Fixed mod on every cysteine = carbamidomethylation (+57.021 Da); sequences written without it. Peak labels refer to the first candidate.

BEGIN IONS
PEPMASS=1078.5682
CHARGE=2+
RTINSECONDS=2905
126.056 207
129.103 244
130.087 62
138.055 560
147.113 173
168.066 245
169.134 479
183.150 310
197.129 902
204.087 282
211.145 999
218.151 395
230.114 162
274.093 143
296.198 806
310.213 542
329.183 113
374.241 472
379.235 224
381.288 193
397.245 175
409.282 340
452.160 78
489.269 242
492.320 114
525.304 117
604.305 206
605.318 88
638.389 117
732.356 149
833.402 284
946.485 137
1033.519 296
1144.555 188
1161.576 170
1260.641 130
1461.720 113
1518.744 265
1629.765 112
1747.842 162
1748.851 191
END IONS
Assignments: y1 (147.113), y2 (218.151), y4 (374.241), y5 (489.269), y7 (732.356), y8 (833.402), y9 (946.485), y10 (1033.519), y11 (1161.576), y12 (1260.641), y14 (1461.720), y15 (1518.744), y17 (1747.842), b2 (211.145), b3 (310.213), b4 (409.282), b6 (638.389), y1-H2O (129.103), y1-NH3 (130.087), y11-NH3 (1144.555), y16-NH3 (1629.765), b5-H2O (492.320), a2 (183.150), a4 (381.288), internal-PV-CO (169.134), internal-PV (197.129), internal-TQ (230.114), internal-PVV (296.198), internal-VTQ (329.183), internal-PVVT (397.245), internal-PVVTQ (525.304), y17 iso1 (1748.851)
Suggested sequence: IPVVTQGSNVQSLTQDDGVAK, 0.99
Mods: none
Elemental formula: C91H154N26O34
Calculated monoisotopic mass: 2155.1121 Da
Mass error: +4.5 ppm
Matched intensity: 82%
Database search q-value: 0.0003
Residues the ladder does not order: I1-P2, T5-Q6, S8-N9, Q15-D16, G18-V19

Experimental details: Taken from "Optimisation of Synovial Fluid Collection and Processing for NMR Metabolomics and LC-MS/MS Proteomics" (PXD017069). The sample originates from Equus caballus. Cleaved with trypsin. Tandem mass spectra were obtained on Q Exactive.